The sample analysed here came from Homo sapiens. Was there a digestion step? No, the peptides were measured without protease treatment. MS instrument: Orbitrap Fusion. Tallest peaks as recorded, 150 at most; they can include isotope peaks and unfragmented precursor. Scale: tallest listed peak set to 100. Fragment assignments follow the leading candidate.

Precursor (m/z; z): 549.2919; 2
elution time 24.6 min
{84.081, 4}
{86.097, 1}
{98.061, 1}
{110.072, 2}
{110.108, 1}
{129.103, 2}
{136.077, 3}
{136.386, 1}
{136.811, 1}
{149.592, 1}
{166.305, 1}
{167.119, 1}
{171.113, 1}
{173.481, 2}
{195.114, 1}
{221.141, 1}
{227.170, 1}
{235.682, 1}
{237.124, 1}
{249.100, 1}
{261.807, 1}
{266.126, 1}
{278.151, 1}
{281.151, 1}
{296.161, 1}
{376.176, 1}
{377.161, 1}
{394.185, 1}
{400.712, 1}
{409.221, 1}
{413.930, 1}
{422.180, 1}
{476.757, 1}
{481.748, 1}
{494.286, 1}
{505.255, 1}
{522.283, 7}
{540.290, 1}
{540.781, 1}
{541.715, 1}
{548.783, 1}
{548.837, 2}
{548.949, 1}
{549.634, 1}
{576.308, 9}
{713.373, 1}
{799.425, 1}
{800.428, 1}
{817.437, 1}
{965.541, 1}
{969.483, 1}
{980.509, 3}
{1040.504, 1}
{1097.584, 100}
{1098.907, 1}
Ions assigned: 281.151 y(2) | 576.308 y(5) | 713.373 y(6) | 969.483 y(8) | 522.283 b(4) | 817.437 b(7) | 409.221 b(7)++ | 980.509 b(8) | 505.255 b(4)-NH3 | 799.425 b(7)-H2O | 400.712 b(7)-NH3++ | 481.748 b(8)-H2O++ | 494.286 a(4) | 540.290 prec-H2O++ | 540.781 prec-NH3++ | 84.081 Imm-K-NH3 | 110.072 Imm-H | 136.077 Imm-Y
Candidate: KQQHPPTYV
Match probability: 90%
Mods: none | Calculated mass: 1096.5665 Da | Matched intensity: 22% | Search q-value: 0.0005 | Protein: AT-rich interactive domain-containing protein 2 (ARID2, Q68CP9) | Protein positions: 1577-1585 | Neutral mass: 1096.569 Da